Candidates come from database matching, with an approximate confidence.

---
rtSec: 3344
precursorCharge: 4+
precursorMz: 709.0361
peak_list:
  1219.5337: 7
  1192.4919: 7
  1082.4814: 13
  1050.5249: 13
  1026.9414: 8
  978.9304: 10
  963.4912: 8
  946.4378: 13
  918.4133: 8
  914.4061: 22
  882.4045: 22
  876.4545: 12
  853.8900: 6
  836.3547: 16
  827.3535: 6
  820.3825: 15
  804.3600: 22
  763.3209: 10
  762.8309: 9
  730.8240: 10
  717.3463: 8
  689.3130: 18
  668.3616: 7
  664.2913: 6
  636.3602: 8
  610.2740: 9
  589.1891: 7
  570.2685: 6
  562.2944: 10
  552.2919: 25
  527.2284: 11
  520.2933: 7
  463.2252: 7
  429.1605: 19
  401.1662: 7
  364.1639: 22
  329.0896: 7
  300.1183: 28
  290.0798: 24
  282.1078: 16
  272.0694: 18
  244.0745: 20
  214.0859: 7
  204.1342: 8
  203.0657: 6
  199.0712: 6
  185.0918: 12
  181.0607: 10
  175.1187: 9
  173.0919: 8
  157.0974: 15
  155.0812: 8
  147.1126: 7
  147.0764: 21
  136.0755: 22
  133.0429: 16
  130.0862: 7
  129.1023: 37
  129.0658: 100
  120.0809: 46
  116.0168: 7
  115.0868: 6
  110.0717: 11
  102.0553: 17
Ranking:
1) EC(+57.02)PSDEC(+57.02)GAGVFM(+15.99)ASHFDRHYC(+57.02)GK, very strong, 99%
Error: +0.1 ppm | Share of listed intensity explained: 54% | Protein: Ubiquitin-ribosomal protein eS31 fusion protein (RPS27A, P62979) | Position in protein: 120-143 | Order not shown by the fragments: E1-C2, P3-D5, E6-A9, G10-V11, A14-S15, F17-D18
Peaks accounted for: 147.1126 is y_1, 204.1342 is y_2, 364.1639 is y_3, 527.2284 is y_4, 664.2913 is y_5, 820.3825 is y_6, 1082.4814 is y_8, 1219.5337 is y_9, 610.2740 is y_9²⁺, 689.3130 is y_11²⁺, 762.8309 is y_12²⁺, 836.3547 is y_13²⁺, 914.4061 is y_15²⁺, 290.0798 is b_2, 589.1891 is b_5, 129.1023 is y_1-H2O, 130.0862 is y_1-NH3, 730.8240 is y_12-CH4SO²⁺, 804.3600 is y_13-CH4SO²⁺, 827.3535 is y_13-H2O²⁺, 882.4045 is y_15-CH4SO²⁺, 272.0694 is b_2-H2O, 102.0553 is a_1, 282.1078 is PSD-H2O internal, 300.1183 is PSD internal, 429.1605 is PSDE internal, 110.0717 is immonium H, 120.0809 is immonium F, 133.0429 is immonium C(cam), 136.0755 is immonium Y

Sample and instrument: Sample organism: Homo sapiens. The sample: material: fibroblast cells; treatment: interleukin 1-beta; extract: nuclear protein fraction; method: data-dependent LC-MS/MS, Q Exactive, label-free. Protease used: trypsin. How were the ions fragmented? By HCD.